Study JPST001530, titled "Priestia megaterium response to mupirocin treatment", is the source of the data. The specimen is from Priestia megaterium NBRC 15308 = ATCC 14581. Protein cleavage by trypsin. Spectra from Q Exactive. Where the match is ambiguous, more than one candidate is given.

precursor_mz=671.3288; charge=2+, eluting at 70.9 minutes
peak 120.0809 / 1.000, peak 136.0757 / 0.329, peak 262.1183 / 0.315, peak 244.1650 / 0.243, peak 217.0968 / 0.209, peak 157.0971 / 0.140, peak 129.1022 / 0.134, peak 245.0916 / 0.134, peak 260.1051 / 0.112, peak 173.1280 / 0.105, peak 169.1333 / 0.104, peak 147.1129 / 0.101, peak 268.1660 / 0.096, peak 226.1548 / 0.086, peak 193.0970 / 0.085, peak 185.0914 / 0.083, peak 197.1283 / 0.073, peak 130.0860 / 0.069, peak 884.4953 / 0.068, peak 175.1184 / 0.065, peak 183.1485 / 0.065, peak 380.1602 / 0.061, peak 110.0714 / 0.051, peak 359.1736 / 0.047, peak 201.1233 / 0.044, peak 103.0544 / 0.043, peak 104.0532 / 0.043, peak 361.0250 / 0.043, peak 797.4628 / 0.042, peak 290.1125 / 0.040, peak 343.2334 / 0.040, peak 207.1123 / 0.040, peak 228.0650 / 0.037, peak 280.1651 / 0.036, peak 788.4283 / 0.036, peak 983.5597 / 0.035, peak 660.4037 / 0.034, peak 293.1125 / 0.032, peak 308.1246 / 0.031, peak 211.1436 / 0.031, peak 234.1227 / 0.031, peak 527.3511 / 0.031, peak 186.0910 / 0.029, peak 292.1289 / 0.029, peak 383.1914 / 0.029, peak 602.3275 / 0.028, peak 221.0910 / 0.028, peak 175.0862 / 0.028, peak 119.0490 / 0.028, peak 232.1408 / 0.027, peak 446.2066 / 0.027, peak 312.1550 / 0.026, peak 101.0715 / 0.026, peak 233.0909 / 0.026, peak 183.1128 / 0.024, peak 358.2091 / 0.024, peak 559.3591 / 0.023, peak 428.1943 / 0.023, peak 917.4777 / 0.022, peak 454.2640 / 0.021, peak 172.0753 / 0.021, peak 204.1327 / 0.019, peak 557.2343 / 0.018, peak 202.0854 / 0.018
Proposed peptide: FNYESVMQVPK
Certainty: very strong, 99%
Modifications: none; Formula: C61H92N14O18S; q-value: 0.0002; Source protein: Large ribosomal subunit protein uL5 (rplE, A0A0B6ANK8); Residues: 20-30; Taxon: Priestia megaterium; Neutral mass: 1340.643 Da; Order not fixed by the main ion series: F1-N2, S5-V6, M7-Q8
Peaks accounted for:
mz,ion
120.0809,F immonium
136.0757,Y immonium
262.1183,b2
244.1650,y2
129.1022,y1-H2O
245.0916,b2-NH3
260.1051,internal MQ
169.1333,internal VP-CO
147.1129,y1
226.1548,y2-H2O
197.1283,internal VP
130.0860,y1-NH3
359.1736,internal VMQ
104.0532,M immonium
343.2334,y3
788.4283,y7
293.1125,internal YE
234.1227,a2
602.3275,y5
446.2066,internal SVMQ
101.0715,Q immonium
917.4777,y8
454.2640,y4-NH3
Likely also present: SPLGDPVAYQVSHTTIGLR/3 at m/z 671.03, with y1 175.1184, b2 185.0914, y5 559.3591, y6 660.4037, y7 797.4628, y8 884.4953, y9 983.5597